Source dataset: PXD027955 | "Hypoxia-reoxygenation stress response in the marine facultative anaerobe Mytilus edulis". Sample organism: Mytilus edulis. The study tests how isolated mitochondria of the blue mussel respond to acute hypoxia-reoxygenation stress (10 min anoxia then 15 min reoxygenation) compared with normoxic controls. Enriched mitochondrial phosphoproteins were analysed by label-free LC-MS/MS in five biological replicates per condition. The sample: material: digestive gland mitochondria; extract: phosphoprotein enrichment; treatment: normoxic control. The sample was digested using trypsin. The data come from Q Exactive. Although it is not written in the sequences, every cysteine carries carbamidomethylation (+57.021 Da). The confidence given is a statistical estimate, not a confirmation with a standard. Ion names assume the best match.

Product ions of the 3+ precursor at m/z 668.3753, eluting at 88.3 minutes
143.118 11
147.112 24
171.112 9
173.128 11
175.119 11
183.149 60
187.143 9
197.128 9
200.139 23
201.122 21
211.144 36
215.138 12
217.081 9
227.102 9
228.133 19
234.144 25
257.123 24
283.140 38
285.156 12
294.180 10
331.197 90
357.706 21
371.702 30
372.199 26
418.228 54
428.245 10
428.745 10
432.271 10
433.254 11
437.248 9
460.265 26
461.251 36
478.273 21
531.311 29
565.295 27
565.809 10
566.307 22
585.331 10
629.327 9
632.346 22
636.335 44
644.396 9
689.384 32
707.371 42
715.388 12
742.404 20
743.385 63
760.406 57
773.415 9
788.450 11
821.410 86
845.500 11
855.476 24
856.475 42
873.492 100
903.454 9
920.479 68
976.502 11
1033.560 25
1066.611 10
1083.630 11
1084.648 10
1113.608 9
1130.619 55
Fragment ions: y1 +K 147.112 | y2 +S 234.144 | y3 +P 331.197 | y4 +S 418.228 | y5 +F 565.295 | y6 +A 636.335 | y7 +A 707.371 | y8 +N 821.410 | y9 +V 920.479 | y10 +I 1033.560 | y11 +P 1130.619 | y11(2+) 565.809 | b2 +QV 228.133 | b4 +IH 478.273 | b6 +PG 632.346 | b7 +Q 760.406 | b8 +I 873.492 | b8(2+) 437.248 | b10 +PI 1083.630 | y9-NH3 903.454 | b4-H2O 460.265 | b4-NH3 461.251 | b7-H2O 742.404 | b7-NH3 743.385 | b7-H2O(2+) 371.702 | b7-NH3(2+) 372.199 | b8-H2O 855.476 | b8-H2O(2+) 428.245 | b10-NH3 1066.611 | a2 200.139 | a8 845.500 | IP-CO internal 183.149 | IP internal 211.144 | NAA internal 257.123 | PGQ internal 283.140 | VNA internal 285.156 | b8-H2O(2+) iso1 428.745
Putative IDs: {"QVIHPGQIPIVNAAFSPSK": "99%"}
PTMs: none | Elemental formula: C92H147N25O25 | Monoisotopic mass: 2002.1000 Da | Precursor error: +2.0 ppm | Bonds covered: 15 of 18 | Protein's organism: Mytilus edulis